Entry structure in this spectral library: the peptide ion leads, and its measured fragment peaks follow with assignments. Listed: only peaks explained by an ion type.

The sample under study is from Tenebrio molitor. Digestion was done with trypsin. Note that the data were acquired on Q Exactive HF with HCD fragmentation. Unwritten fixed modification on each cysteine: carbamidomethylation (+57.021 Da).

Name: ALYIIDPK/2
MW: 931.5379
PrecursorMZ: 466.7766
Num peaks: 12
129.102 72 y1-H2O
130.086 37 y1-NH3
136.076 73 imm. Y
147.113 54 y1
157.134 54 a2
185.129 18 b2
226.155 14 y2-H2O
244.165 100 y2
348.194 13 b3
472.279 9 y4
585.367 7 y5
748.425 16 y6
Assignment confidence: confident, 98%

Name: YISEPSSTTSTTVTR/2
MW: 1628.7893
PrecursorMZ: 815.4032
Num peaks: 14
136.076 64 imm. Y
175.119 51 y1
249.160 73 a2
277.155 30 b2
346.180 16 b3-H2O
364.189 13 b3
664.361 10 y6
765.413 9 y7
866.461 9 y8
953.493 14 y9
954.505 15 y9 M+1
1040.524 12 y10
1137.574 100 y11
1353.652 34 y13
Assignment confidence: confident, 99%

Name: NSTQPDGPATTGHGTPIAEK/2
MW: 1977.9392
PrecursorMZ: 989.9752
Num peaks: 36
129.102 10 y1-H2O
147.113 10 y1
174.087 21 a2
202.082 62 b2
212.103 13 int(TQ-H2O)
230.113 22 int(TQ)
258.145 9 y2-H2O
275.135 9 a3
276.156 15 y2
285.118 55 b3-H2O
303.131 12 b3
347.192 28 y3
411.224 8 int(PIAE)
413.179 21 b4-H2O
431.188 15 b4
438.198 12 int(PDGPA)
557.329 54 y5
668.845 25 y14(2+)
715.392 21 y7
765.875 18 y16-H2O(2+)
774.887 80 y16(2+)
829.905 10 y17-H2O(2+)
830.405 27 y17-NH3(2+)
852.456 10 y8
889.431 9 y18(2+)
909.477 25 y9
980.978 9 parent-H2O(2+)
981.473 16 parent-NH3(2+)
1010.525 19 y10
1111.564 16 y11
1279.659 24 y13
1336.679 51 y14
1422.616 9 b15
1451.707 8 y15
1530.756 20 y16-H2O
1548.762 100 y16
Assignment confidence: confident, 99%